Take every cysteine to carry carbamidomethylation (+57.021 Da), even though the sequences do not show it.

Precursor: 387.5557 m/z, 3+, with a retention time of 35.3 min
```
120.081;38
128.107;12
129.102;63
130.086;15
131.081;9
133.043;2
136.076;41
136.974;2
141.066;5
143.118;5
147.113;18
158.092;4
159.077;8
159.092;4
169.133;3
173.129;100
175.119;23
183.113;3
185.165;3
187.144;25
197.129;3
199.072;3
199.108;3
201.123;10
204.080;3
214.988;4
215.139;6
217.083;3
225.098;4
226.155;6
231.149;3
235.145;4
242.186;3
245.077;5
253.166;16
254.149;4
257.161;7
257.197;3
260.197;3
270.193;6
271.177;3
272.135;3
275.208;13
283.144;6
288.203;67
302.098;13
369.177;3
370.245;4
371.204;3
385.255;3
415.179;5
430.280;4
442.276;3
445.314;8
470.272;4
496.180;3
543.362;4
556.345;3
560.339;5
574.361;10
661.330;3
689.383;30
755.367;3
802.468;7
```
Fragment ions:
| m/z | ion |
|---|---|
| 147.113 | y(1) +K |
| 275.208 | y(2) +K |
| 445.314 | y(4) +GL |
| 574.361 | y(5) +E |
| 689.383 | y(6) +D |
| 802.468 | y(7) +I |
| 201.123 | b(2) +SI |
| 129.102 | y(1)-H2O |
| 130.086 | y(1)-NH3 |
| 257.197 | y(2)-H2O |
| 556.345 | y(5)-H2O |
| 183.113 | b(2)-H2O |
| 173.129 | a(2) |
| 302.098 | int(DEG) |
Peptide: SIGTIDEGLKK
Confidence in the match: 99%
Lower-ranked matches: none
Mods: none | Calculated monoisotopic mass: 1159.6449 Da | Precursor mass error: +0.4 ppm | Intensity explained: 43% | Cleavages seen: 7 of 10 | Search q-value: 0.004 | From protein: Flagellin (TDE_1477, Q73MN1) | Stretches of unproven order: S1-I2, G3-T4, G8-L9

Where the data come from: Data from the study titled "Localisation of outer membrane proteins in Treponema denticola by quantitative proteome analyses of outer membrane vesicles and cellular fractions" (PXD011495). Taxonomy: Treponema denticola ATCC 35405. The sample: strain: ATCC 35405. Digestion: trypsin. Instrument used: Q Exactive.